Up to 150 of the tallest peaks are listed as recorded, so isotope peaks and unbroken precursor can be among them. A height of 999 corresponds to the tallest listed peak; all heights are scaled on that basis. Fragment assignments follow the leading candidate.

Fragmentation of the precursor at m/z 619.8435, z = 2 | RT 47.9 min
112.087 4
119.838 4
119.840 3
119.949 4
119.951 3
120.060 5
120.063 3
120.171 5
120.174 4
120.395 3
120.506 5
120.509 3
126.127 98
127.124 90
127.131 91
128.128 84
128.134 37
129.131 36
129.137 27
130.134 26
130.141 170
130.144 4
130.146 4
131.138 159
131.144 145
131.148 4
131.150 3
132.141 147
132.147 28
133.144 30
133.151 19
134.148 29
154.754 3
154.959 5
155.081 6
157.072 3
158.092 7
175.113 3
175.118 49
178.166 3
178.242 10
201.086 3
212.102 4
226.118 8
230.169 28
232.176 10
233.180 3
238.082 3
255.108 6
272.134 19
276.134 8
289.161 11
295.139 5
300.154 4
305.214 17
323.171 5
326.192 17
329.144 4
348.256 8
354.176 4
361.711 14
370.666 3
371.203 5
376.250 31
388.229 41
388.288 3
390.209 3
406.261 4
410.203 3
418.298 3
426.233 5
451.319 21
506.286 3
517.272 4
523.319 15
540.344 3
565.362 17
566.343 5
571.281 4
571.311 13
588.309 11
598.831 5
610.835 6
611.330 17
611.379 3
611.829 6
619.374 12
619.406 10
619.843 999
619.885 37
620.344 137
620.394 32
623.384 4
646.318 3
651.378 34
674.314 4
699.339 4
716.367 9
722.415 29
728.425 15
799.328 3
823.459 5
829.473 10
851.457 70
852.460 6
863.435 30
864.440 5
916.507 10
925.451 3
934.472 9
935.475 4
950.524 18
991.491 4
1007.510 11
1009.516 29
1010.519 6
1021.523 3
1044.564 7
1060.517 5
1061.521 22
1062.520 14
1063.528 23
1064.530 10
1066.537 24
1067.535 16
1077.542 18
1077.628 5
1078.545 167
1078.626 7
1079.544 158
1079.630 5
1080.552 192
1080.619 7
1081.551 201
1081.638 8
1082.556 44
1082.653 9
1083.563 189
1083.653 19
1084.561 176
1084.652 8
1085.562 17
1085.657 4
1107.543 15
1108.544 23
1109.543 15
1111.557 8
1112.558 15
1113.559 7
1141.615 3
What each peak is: 112.087: immonium R-NH3; 126.127: reporter ion; 127.124: reporter ion; 127.131: reporter ion; 128.128: reporter ion; 128.134: reporter ion; 129.131: reporter ion; 129.137: reporter ion; 130.134: reporter ion; 130.141: reporter ion; 130.144: reporter ion; 130.146: reporter ion; 131.138: reporter ion; 131.144: reporter ion; 131.148: reporter ion; 131.150: reporter ion; 132.141: reporter ion; 132.147: reporter ion; 133.144: reporter ion; 133.151: reporter ion; 134.148: reporter ion; 158.092: y1-NH3+; 175.118: y1+; 272.134: y2-NH3+; 289.161: y2+; 300.154: internal AEV; 305.214: intact tag; 329.144: internal QAE; 348.256: a1+; 371.203: y3-NH3+; 376.250: b1+; 388.229: y3+; 517.272: y4+; 523.319: b2+; 571.281: y5-NH3+; 588.309: y5+; 610.835: precursor-H2O++; 611.330: precursor-NH3++; 611.829: precursor-NH3++ 13C; 619.843: precursor++; 620.344: precursor++ 13C; 623.384: a3+; 651.378: b3+; 699.339: y6-NH3+; 716.367: y6+; 722.415: b4+; 823.459: a5+; 851.457: b5+; 852.460: b5+ 13C; 863.435: y7+; 864.440: y7+ 13C; 950.524: b6+
Top candidate: (tmtpro)-AFQAEVNR, probability 99%
Chemical formula: C48[13C]7H88N14[15N]2O16
Mass error: -1.2 ppm
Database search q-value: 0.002
Protein: Endoplasmin (HSP90B1, P14625)
Protein positions: 77-84
Organism: Homo sapiens
Peptide ends: one end was not made by the enzyme
Residues whose order the peaks leave open: none

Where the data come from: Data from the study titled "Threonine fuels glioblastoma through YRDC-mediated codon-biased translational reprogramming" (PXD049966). Origin (species): Homo sapiens. The sample: strain: GSC456; material: glioblastoma stem cells; health: glioblastoma; fraction: 04. enzyme=trypsin. Peptides were fragmented with HCD and the spectra were recorded on Orbitrap Fusion Lumos.